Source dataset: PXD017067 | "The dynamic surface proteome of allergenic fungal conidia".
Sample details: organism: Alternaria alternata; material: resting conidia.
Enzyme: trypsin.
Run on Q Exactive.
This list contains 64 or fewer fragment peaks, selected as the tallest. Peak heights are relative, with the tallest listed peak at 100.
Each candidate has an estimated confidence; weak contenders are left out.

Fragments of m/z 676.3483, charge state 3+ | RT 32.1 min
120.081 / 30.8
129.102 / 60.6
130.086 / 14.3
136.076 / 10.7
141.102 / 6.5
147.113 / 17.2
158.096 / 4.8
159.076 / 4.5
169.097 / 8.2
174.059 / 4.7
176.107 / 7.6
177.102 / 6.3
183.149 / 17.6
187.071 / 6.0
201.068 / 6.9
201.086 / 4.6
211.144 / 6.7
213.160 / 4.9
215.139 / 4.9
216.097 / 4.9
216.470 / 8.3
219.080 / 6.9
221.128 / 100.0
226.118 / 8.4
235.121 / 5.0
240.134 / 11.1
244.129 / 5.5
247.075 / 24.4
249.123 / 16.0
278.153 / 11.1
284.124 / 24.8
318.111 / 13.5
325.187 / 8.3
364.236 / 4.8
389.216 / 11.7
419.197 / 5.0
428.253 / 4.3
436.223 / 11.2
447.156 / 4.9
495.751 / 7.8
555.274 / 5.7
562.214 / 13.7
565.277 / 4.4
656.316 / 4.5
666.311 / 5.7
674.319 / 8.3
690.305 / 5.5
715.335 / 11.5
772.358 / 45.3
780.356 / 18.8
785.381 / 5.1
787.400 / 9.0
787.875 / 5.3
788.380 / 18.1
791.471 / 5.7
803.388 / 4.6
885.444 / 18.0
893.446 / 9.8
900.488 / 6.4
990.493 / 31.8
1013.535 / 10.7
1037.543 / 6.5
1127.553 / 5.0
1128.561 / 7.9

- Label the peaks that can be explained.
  {"y1 +K": 147.113, "y2 +M": 278.153, "y4 +SA": 436.223, "y6 +TE": 666.311, "y7 +N": 780.356, "y8 +L": 893.446, "y9 +P": 990.493, "y9^2+": 495.751, "y10 +H": 1127.553, "b2 +MD": 247.075, "b3 +A": 318.111, "b4 +E": 447.156, "b6 +KV": 674.319, "b7 +L": 787.400, "b8 +I": 900.488, "b9 +H": 1037.543, "y1-18": 129.102, "y1-17": 130.086, "y4-17": 419.197, "y10-18^2+": 555.274, "a2": 219.080, "int PLN": 325.187, "int LIH": 364.236, "int AEKV": 428.253}

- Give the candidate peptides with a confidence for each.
  1) MDAEKVLIHPLNTESAMK - 99%

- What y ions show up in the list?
  y1, y2, y4, y6, y7, y8, y9 and y10.

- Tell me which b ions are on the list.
  b2, b3, b4, b6, b7, b8 and b9.

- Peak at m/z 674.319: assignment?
  m/z 674.319: b6, the first 6 residues (MDAEKV), charge 1+.

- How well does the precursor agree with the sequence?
  The theoretical value, m/z 676.3482, yields a relative error of +0.2 ppm.